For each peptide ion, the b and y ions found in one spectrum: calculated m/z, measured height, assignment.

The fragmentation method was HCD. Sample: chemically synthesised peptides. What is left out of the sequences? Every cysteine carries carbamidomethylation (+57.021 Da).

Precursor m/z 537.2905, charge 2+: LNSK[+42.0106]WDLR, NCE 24
175.1190(10) [y1]
228.1343(47) [b2]
288.2030(47) [y2]
315.1663(9) [b3]
380.2110(1) [y5^2]
403.2299(15) [y3]
423.7271(18) [y6^2]
450.2347(5) [b7^2]
480.7485(14) [y7^2]
485.2718(7) [b4]
589.3093(55) [y4]
671.3511(3) [b5]
759.4148(20) [y5]
786.3781(13) [b6]
846.4468(100) [y6]
960.4897(17) [y7]

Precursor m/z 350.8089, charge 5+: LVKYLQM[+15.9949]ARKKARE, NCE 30
213.1598(3) [b2]
304.1616(4) [y2]
375.1987(26) [y3]
378.5451(4) [y9^3]
394.2485(9) [y6^2]
416.2398(9) [y10^3]
416.5813(8) [b10^3]
429.7670(38) [y7^2]
470.5942(26) [y11^3]
503.2936(56) [y4]
513.2925(35) [y12^3]
560.3208(3) [b9^2]
567.3140(100) [y9^2]
623.8561(83) [y10^2]
624.3683(52) [b10^2]
631.3886(10) [y5]
705.3878(39) [y11^2]

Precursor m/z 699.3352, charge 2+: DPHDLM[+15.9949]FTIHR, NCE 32
175.1190(23) [y1]
213.0870(2) [b2]
312.1779(9) [y2]
350.1459(18) [b3]
425.2619(5) [y3]
465.1729(4) [b4]
524.7659(3) [y8^2]
526.3096(7) [y4]
578.2569(2) [b5]
593.2953(100) [y9^2]
641.8217(95) [y10^2]
673.3780(14) [y5]
725.2923(1) [b6]
820.4134(9) [y6]
933.4975(16) [y7]
1048.5244(33) [y8]
1185.5834(4) [y9]

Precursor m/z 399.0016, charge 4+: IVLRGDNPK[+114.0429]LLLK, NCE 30
147.1128(100) [y1]
213.1598(28) [b2]
260.1969(86) [y2]
270.1868(3) [b5^2]
327.7003(2) [b6^2]
369.8805(1) [b9^3]
373.2809(50) [y3]
384.7218(2) [b7^2]
413.2815(73) [y6^2]
433.2481(2) [b8^2]
460.9489(1) [y11^3]
470.3029(2) [y7^2]
482.3449(2) [b4]
486.3650(93) [y4]
554.3171(9) [b9^2]
634.3777(12) [y10^2]
654.3933(19) [b6]
667.4012(3) [b11^2]
690.9197(8) [y11^2]
728.5029(10) [y5]
768.4363(38) [b7]
825.5557(7) [y6]
865.4890(3) [b8]
1107.6270(2) [b9]

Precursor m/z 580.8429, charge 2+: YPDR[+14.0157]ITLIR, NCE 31
175.1190(74) [y1]
261.1234(3) [b2]
288.2030(4) [y2]
380.7030(3) [b6^2]
393.2714(100) [y6^2]
401.2871(3) [y3]
437.2451(3) [b7^2]
450.7849(17) [y7^2]
499.3113(9) [y8^2]
502.3347(9) [y4]
615.4188(20) [y5]
760.3988(7) [b6]
873.4828(32) [b7]
986.5670(46) [b8]